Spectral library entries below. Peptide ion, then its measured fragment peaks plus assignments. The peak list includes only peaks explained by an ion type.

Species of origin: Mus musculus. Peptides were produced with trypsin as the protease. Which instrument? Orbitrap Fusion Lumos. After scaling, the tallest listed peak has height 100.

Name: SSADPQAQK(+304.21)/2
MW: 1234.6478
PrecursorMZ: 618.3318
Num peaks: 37
141.066 2 internal-SA-H2O
147.076 17 a2
157.060 18 b2-H2O
159.076 8 internal-SA
172.108 4 internal-QA-CO
175.071 22 b2
185.092 8 internal-DP-CO
187.071 2 internal-AD
198.123 22 internal-PQ-CO
200.103 8 internal-QA
213.087 5 internal-DP
226.118 81 internal-PQ
228.098 25 b3-H2O
246.108 5 b3
274.103 11 internal-SAD
297.155 25 internal-PQA
305.214 25 cleaved tag
341.145 6 internal-DPQ
343.125 6 b4-H2O
361.135 11 b4
412.182 4 internal-ADPQ
425.214 5 internal-PQAQ
438.267 15 y5^2
451.319 97 y1
458.188 2 b5
561.367 10 y2-H2O
562.351 33 y2-NH3
568.235 2 b6-H2O
579.378 56 y2
633.388 6 y3-NH3
650.415 100 y3
657.282 2 b7
760.462 3 y4-H2O
761.446 23 y4-NH3
778.472 13 y4
858.500 17 y5-NH3
875.525 23 y5
Probability: 0.99

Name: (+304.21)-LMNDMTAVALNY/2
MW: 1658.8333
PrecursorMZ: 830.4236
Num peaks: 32
136.075 19 Y immonium
143.117 2 internal-AV-CO
157.133 7 internal-AL-CO
171.112 6 internal-AV
173.091 4 internal-TA
182.080 3 y1
185.127 4 internal-AL
200.138 2 internal-LN-CO
228.133 6 internal-LN
230.076 6 internal-ND
242.149 4 internal-AVA
279.096 8 y2-NH3
296.123 6 y2
299.170 4 internal-ALN
305.213 23 cleaved tag
361.116 2 internal-MND
390.303 8 a1
418.297 35 b1
549.338 22 b2
663.380 26 b3
761.382 2 b4-NH3
778.407 100 b4
881.448 3 a5
909.447 21 b5
982.499 4 a6
992.484 69 b6-H2O
1010.494 16 b6
1053.538 5 a7
1063.521 9 b7-H2O
1081.530 29 b7
1180.601 6 b8
1251.632 2 b9
Probability: 0.99

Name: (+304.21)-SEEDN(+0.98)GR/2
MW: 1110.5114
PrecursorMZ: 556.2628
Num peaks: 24
112.087 3 R-NH3 immonium
157.108 1 y1-H2O
158.092 8 y1-NH3
175.119 18 y1
215.114 6 y2-NH3
232.140 100 y2
305.214 3 cleaved tag
329.157 8 y3-H2O
330.141 6 y3-NH3
347.167 39 y3
392.246 4 b1
445.168 2 y4-NH3
462.194 5 y4
493.294 1 a2
521.289 5 b2
547.257 1 precursor-H2O^2
591.236 4 y5
622.336 2 a3
650.331 5 b3
720.279 1 y6
765.358 13 b4
862.375 1 b5-H2O
880.384 11 b5
1111.518 25 precursor
Probability: 0.99